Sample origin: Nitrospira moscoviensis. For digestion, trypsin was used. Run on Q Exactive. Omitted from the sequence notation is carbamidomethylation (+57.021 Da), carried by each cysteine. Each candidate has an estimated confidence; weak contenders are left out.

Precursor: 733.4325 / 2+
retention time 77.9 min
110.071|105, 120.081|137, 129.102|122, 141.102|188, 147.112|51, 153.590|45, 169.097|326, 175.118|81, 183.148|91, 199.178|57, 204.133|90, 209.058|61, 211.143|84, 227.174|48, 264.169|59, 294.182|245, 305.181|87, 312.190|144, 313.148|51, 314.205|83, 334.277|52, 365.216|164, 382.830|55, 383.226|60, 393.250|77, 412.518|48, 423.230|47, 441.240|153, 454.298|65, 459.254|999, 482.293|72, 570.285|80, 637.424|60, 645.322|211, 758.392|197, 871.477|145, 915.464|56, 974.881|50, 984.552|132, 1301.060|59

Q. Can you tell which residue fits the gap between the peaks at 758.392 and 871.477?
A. For a gap of 113.085, the match is leucine or isoleucine (L/I), with residue mass 113.084.

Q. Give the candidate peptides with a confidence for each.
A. APLTVLLLGEPGTGK (99%)

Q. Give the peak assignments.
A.
129.102  y1-H2O
141.102  a2
147.112  y1
169.097  b2
183.148  internal PL-CO
199.178  internal LL-CO
204.133  y2
211.143  internal PL
227.174  internal LL
264.169  b3-H2O
294.182  internal PLT-H2O
305.181  y3
312.190  internal PLT
313.148  internal PGTG
314.205  internal LTV
365.216  b4-H2O
383.226  b4
441.240  y5-H2O
454.298  a5
459.254  y5
482.293  b5
570.285  y6-H2O
637.424  internal PLTVLL
645.322  y7
758.392  y8
871.477  y9
984.552  y10

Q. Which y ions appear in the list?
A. y1, y2, y3, y5, y7, y8, y9 and y10.

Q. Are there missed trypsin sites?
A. It has none.

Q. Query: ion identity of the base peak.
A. mz=459.254; ion=y5; description=the last 5 residues (PGTGK), charge 1+